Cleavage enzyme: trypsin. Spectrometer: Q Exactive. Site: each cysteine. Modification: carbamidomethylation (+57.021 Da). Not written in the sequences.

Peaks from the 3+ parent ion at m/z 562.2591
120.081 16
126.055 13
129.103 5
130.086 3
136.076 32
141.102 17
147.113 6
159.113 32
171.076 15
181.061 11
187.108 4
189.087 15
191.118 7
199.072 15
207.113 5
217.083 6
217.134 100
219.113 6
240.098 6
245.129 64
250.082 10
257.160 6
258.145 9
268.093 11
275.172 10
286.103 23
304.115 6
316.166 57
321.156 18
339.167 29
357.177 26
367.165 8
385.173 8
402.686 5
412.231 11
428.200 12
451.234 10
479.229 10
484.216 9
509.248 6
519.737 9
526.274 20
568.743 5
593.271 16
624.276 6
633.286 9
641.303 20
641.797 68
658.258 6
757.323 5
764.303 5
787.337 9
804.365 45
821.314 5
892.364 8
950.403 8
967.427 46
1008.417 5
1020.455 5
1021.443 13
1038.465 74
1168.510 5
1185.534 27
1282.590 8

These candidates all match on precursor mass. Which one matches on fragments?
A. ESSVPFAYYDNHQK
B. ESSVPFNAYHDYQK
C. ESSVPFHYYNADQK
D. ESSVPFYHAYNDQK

A
The b and y ions that match come to 18 for A, 11 for B, 10 for C and 10 for D.

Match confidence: 0.99
Explained peaks: 120.081 imm. F, 129.103 y1-H2O, 130.086 y1-NH3, 136.076 imm. Y, 147.113 y1, 159.113 int SV-CO, 187.108 int SV, 189.087 a2, 191.118 int FA-CO, 199.072 b2-H2O, 217.083 b2, 217.134 int PF-CO, 219.113 int FA, 245.129 int PF, 257.160 y2-H2O, 258.145 y2-NH3, 275.172 y2, 286.103 b3-H2O, 304.115 b3, 316.166 int PFA, 321.156 y5(2+), 385.173 b4-H2O, 402.686 y6(2+), 412.231 y3, 479.229 int PFAY, 484.216 y7(2+), 509.248 y4-NH3, 519.737 y8(2+), 526.274 y4, 593.271 y9(2+), 624.276 y5-NH3, 633.286 y10-NH3(2+), 641.303 y5, 641.797 y10(2+), 757.323 int PFAYYD, 787.337 y6-NH3, 804.365 y6, 950.403 y7-NH3, 967.427 y7, 1020.455 y8-H2O, 1021.443 y8-NH3, 1038.465 y8, 1168.510 y9-NH3, 1185.534 y9, 1282.590 y10